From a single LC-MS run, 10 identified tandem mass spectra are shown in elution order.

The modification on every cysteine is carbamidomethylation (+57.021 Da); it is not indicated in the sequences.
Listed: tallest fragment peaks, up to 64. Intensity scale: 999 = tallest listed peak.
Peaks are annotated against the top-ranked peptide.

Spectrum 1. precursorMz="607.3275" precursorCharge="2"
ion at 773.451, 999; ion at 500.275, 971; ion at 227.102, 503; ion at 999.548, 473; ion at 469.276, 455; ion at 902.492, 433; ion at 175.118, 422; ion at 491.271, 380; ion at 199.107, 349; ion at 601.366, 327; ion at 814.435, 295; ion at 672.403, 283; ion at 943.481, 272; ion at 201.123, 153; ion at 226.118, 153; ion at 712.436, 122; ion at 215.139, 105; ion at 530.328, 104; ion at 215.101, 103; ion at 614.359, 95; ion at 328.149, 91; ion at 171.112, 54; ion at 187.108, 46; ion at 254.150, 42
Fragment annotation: 175.118 [y1 +R] | 530.328 [y4 +LIE] | 601.366 [y5 +A] | 672.403 [y6 +A] | 773.451 [y7 +T] | 902.492 [y8 +E] | 999.548 [y9 +P] | 500.275 [y9++] | 215.101 [b2 +VD] | 491.271 [y9-H2O++] | 187.108 [a2] | 199.107 [int. PE-CO] | 227.102 [int. PE] | 328.149 [int. PET]
Possible peptides:
  VDPETAALIER (almost certain, 99%)

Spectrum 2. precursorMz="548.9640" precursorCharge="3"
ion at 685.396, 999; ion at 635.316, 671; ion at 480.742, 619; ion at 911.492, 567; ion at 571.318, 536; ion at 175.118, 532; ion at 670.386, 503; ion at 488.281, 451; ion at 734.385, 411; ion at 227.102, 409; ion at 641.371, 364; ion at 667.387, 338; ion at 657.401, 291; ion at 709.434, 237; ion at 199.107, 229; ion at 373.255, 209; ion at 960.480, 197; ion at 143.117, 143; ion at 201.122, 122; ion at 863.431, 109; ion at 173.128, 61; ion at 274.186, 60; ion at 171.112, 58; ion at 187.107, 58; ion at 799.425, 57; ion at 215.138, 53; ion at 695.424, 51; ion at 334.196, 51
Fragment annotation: 175.118 [y1 +R] | 274.186 [y2 +V] | 373.255 [y3 +V] | 488.281 [y4 +D] | 635.316 [y5 +M[+15.9949]] | 734.385 [y6 +V] | 863.431 [y7 +E] | 960.480 [y8 +P] | 480.742 [y8++] | 685.396 [b7] | 911.492 [b9 +PE] | 571.318 [y5-CH4SO] | 670.386 [y6-CH4SO] | 799.425 [y7-CH4SO] | 667.387 [b7-H2O] | 334.196 [b7-H2O++] | 657.401 [a7] | 143.117 [int. GL-CO] | 171.112 [int. GL] | 173.128 [int. VT-CO] | 199.107 [int. TP] | 201.122 [int. VT] | 227.102 [int. PE]
Possible peptides:
  GGLRVTTPEVM[+15.9949]DVVR (almost certain, 99%)

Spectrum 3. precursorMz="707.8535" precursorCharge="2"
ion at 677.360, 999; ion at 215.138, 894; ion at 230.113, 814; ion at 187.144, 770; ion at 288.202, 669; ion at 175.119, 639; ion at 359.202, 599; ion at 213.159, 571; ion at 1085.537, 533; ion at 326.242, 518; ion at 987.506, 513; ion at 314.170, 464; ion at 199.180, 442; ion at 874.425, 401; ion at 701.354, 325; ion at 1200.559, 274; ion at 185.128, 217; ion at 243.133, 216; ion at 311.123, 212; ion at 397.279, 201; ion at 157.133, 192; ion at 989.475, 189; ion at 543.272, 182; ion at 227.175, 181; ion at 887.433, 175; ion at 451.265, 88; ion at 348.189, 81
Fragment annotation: 175.119 [y1 +R] | 359.202 [y3 +PS] | 701.354 [y6 +VQD] | 887.433 [y7 +W] | 1085.537 [y9 +PT] | 543.272 [y9++] | 1200.559 [y10 +D] | 215.138 [b2 +TL] | 187.144 [a2]
Possible peptides:
  TLDPTWVQDPSR (almost certain, 99%)

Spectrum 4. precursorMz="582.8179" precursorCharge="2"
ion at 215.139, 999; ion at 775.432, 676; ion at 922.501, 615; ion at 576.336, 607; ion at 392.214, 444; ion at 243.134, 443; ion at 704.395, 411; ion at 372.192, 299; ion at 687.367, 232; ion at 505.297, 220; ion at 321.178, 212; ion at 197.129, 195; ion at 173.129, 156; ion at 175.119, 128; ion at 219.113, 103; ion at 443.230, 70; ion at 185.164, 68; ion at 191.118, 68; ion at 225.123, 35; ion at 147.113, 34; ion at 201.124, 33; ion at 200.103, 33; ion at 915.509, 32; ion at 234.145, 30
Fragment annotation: 147.113 [y1 +K] | 234.145 [y2 +S] | 321.178 [y3 +S] | 392.214 [y4 +A] | 505.297 [y5 +I] | 576.336 [y6 +A] | 704.395 [y7 +Q] | 775.432 [y8 +A] | 922.501 [y9 +F] | 243.134 [b2 +EL] | 687.367 [y7-NH3] | 225.123 [b2-H2O] | 372.192 [b3-H2O] | 443.230 [b4-H2O] | 215.139 [a2] | 191.118 [int. FA-CO] | 200.103 [int. AQ] | 219.113 [int. FA]
Possible peptides:
  ELFAQAIASSK (almost certain, 99%)

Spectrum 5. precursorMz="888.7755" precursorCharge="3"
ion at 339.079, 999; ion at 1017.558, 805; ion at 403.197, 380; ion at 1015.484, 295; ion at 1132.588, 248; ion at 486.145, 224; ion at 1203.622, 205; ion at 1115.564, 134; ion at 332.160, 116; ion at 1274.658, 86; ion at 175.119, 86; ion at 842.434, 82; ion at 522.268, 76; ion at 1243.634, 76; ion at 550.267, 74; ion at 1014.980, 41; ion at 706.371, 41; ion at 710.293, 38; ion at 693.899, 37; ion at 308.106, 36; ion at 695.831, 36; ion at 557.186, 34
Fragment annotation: 706.371 [y7] | 1017.558 [y10 +PTL] | 1132.588 [y11 +D] | 1203.622 [y12 +A] | 1274.658 [y13 +A] | 842.434 [b8] | 1115.564 [b11 +TTA] | 1243.634 [b12 +Q] | 695.831 [b13++ +M[+15.9949]]
Possible peptides:
  GDGRTLLETTAQM[+15.9949]AADPTLTTSAQAK (highly likely, 90%)

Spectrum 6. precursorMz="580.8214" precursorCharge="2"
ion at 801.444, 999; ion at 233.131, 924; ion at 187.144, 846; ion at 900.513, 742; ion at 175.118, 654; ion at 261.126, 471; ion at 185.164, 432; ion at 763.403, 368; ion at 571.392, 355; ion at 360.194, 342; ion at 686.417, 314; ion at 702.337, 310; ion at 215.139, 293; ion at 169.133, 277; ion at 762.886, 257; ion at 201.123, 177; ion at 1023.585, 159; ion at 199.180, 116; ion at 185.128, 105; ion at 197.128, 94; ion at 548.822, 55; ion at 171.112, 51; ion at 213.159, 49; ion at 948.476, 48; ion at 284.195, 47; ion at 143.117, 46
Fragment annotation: 175.118 [y1 +R] | 571.392 [y5] | 686.417 [y6 +D] | 801.444 [y7 +D] | 900.513 [y8 +V] | 261.126 [b2 +IM[+15.9949]] | 360.194 [b3 +V] | 197.128 [b2-CH4SO] | 233.131 [a2] | 548.822 [precursor-CH4SO++] | 185.128 [int. AI] | 185.164 [int. IV-CO] | 213.159 [int. IV] | 284.195 [int. AIV]
Possible peptides:
  IM[+15.9949]VDDAIVIR (almost certain, 99%)

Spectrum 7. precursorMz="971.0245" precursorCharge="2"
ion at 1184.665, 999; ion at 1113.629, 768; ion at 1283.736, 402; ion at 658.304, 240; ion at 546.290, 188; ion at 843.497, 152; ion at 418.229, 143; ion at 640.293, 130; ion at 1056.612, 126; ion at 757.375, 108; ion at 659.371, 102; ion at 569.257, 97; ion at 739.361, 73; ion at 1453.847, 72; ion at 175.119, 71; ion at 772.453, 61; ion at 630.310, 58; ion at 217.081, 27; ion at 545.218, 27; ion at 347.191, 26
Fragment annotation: 347.191 [y3 +AEK] | 418.229 [y4 +A] | 546.290 [y5 +Q] | 659.371 [y6 +I] | 772.453 [y7 +L] | 843.497 [y8 +A] | 1056.612 [y11 +GGV] | 1113.629 [y12 +G] | 1184.665 [y13 +A] | 1283.736 [y14 +V] | 1453.847 [y16 +GL] | 545.218 [b6] | 658.304 [b7 +L] | 757.375 [b8 +V] | 640.293 [b7-H2O] | 739.361 [b8-H2O] | 630.310 [a7] | 217.081 [int. SE]
Possible peptides:
  AASEEGLVAGGGVALIQAAEK (highly likely, 90%)

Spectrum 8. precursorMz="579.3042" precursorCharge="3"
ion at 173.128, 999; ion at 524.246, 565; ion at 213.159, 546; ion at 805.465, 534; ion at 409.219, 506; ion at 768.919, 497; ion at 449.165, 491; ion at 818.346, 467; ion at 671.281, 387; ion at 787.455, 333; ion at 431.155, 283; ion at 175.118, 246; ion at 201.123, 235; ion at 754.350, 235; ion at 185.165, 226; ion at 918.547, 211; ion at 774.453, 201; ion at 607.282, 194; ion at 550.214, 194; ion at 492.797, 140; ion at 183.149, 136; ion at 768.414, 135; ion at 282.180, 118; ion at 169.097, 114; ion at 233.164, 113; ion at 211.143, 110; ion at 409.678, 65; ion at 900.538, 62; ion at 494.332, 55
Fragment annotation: 175.118 [y1 +R] | 409.219 [y3 +SF] | 524.246 [y4 +D] | 671.281 [y5 +M[+15.9949]] | 818.346 [y6 +F] | 409.678 [y6++] | 918.547 [b9] | 607.282 [y5-CH4SO] | 754.350 [y6-CH4SO] | 173.128 [int. SL-CO] | 183.149 [int. LP-CO] | 201.123 [int. SL] | 211.143 [int. LP]
Possible peptides:
  THGVSLPLIFM[+15.9949]DSFR (highly likely, 90%)

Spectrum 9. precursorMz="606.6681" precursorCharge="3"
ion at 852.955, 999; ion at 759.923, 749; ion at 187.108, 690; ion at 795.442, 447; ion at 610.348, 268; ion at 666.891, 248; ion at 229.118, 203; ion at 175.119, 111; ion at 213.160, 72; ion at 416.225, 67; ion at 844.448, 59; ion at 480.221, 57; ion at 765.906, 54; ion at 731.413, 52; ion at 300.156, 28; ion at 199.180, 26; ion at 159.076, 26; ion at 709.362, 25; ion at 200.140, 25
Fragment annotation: 175.119 [y1 +R] | 610.348 [y10++] | 666.891 [y11++ +L] | 731.413 [y12++ +E] | 759.923 [y13++ +G] | 795.442 [y14++ +A] | 852.955 [y15++ +D] | 229.118 [b2 +LD] | 300.156 [b3 +A] | 844.448 [y15-NH3++] | 213.160 [int. VL]
Possible peptides:
  LDAGELGQVYQVLTRR (highly likely, 90%)

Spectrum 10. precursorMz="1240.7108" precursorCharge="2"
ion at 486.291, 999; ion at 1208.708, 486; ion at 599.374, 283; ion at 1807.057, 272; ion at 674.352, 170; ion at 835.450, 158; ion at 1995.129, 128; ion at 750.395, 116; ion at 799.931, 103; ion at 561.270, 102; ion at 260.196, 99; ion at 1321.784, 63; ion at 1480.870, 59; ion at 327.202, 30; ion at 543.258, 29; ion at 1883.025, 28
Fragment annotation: 260.196 [y2 +LK] | 486.291 [y4 +PE] | 599.374 [y5 +I] | 1480.870 [y15] | 1807.057 [y18 +PTK] | 327.202 [b4] | 561.270 [b6 +SM[+15.9949]] | 674.352 [b7 +I] | 750.395 [b16++] | 799.931 [b17++ +V] | 835.450 [b18++ +A] | 1995.129 [b21 +LVI] | 543.258 [b6-H2O] | 1208.708 [precursor-CH4SO++]
Possible peptides:
  AAALSM[+15.9949]IPTKTGAAQAVALVIPELK (highly likely, 90%)

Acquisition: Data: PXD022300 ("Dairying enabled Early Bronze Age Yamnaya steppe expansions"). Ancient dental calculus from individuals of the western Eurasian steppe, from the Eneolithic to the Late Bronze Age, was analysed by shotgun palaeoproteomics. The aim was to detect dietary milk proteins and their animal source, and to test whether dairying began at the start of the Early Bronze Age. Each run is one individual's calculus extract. The sample: organism: Homo sapiens; material: dental calculus (ancient). The digestion used trypsin. The data come from Q Exactive HF.